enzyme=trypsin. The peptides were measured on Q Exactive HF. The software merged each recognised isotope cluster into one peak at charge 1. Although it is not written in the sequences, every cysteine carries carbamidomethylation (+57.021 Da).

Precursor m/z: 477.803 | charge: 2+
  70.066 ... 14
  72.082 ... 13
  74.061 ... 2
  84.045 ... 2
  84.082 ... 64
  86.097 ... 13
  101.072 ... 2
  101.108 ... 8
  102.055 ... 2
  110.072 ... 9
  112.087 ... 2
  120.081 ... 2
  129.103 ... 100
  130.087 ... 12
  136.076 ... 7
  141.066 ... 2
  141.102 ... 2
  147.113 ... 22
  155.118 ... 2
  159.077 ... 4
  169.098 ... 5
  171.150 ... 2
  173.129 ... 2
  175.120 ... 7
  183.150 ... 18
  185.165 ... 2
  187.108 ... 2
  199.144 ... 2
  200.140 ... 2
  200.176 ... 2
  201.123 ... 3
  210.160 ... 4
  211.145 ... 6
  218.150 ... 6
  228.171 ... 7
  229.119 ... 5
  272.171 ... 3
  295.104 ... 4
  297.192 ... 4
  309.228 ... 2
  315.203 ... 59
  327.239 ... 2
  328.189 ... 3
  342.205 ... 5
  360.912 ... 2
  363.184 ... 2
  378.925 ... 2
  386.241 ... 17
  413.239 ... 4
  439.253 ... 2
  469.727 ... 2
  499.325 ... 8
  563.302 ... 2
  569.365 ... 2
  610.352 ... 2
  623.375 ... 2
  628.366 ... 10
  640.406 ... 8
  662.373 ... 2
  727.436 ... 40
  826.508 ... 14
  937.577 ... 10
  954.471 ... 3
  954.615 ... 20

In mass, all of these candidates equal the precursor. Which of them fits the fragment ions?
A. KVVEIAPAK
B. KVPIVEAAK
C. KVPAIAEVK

Candidate A, KVVEIAPAK.

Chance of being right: 99%
Explained peaks:
y(1): 147.113
y(2): 218.150
y(3): 315.203
y(4): 386.241
y(5): 499.325
y(6): 628.366
y(7): 727.436
y(8): 826.508
b(2): 228.171
b(3): 327.239
b(5): 569.365
b(6): 640.406
y(1)-H2O: 129.103
y(1)-NH3: 130.087
y(2)-H2O: 200.140
y(2)-NH3: 201.123
y(3)-H2O: 297.192
y(6)-H2O: 610.352
b(2)-H2O: 210.160
b(2)-NH3: 211.145
b(3)-H2O: 309.228
b(4)-NH3: 439.253
b(6)-NH3: 623.375
a(1): 101.108
a(2): 200.176
AP-CO internal: 141.102
AP internal: 169.098
VV-CO internal: 171.150
VV internal: 199.144
VE internal: 229.119
VVE internal: 328.189
VEI internal: 342.205
VEIA internal: 413.239
imm. P: 70.066
imm. V: 72.082
imm. E-H2O: 84.045
imm. K-NH3: 84.082
imm. L/I: 86.097
imm. E: 102.055